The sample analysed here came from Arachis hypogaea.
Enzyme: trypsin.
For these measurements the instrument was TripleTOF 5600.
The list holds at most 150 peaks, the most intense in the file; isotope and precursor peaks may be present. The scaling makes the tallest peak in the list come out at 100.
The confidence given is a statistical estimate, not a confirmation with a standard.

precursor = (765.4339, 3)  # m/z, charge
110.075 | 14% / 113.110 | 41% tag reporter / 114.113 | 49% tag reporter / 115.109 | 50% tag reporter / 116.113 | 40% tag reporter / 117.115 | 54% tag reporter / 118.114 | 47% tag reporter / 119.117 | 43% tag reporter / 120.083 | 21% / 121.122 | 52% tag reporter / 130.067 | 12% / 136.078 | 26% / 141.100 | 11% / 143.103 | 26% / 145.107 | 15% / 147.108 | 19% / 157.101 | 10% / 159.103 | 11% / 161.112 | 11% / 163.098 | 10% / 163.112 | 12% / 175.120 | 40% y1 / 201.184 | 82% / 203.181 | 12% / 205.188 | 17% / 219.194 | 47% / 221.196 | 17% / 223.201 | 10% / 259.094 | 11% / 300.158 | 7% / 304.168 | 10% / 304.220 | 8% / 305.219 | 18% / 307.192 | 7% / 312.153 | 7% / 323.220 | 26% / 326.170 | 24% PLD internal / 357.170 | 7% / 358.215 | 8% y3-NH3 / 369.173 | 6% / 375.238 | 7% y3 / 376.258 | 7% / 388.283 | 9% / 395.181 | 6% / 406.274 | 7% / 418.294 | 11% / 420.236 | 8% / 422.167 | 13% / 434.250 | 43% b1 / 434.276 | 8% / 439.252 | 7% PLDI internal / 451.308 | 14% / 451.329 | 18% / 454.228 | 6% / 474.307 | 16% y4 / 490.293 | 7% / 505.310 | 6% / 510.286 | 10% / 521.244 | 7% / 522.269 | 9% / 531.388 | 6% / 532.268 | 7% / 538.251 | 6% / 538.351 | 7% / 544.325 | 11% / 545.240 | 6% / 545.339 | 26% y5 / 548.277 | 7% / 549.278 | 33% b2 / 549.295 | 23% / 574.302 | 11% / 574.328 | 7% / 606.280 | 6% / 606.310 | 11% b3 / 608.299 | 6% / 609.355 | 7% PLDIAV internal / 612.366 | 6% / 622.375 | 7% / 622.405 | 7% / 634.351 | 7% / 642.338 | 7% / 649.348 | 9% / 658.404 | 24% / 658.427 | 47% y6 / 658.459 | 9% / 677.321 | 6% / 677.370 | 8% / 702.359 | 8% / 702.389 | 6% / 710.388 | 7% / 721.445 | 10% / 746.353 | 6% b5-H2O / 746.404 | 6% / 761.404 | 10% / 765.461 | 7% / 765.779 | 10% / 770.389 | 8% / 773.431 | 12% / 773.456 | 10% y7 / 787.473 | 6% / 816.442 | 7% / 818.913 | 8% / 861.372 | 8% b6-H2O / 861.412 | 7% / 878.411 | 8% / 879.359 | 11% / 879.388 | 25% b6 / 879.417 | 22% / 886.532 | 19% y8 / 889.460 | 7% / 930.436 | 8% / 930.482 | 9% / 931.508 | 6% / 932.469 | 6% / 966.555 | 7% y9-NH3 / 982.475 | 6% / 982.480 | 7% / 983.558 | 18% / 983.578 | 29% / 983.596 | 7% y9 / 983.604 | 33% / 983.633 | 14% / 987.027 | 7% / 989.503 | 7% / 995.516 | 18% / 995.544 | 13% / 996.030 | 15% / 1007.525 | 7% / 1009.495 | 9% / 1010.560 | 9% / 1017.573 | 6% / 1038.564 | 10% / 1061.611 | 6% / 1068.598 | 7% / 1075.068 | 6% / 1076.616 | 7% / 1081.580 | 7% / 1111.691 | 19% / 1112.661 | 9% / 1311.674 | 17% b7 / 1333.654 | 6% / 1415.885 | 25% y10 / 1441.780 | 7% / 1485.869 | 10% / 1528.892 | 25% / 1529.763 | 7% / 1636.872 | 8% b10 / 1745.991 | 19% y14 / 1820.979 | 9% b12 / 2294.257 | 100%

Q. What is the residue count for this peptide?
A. Residue count: 16.

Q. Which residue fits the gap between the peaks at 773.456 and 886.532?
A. Taking the difference yields 113.076, in agreement with leucine or isoleucine (L/I), residue mass 113.084.

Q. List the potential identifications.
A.
#1 [iTRAQ8plex]-EDGASDK[iTRAQ8plex]PLDIAVLSR (prob. 0.99)

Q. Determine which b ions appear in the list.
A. b1, b2, b3, b6, b7, b10 and b12.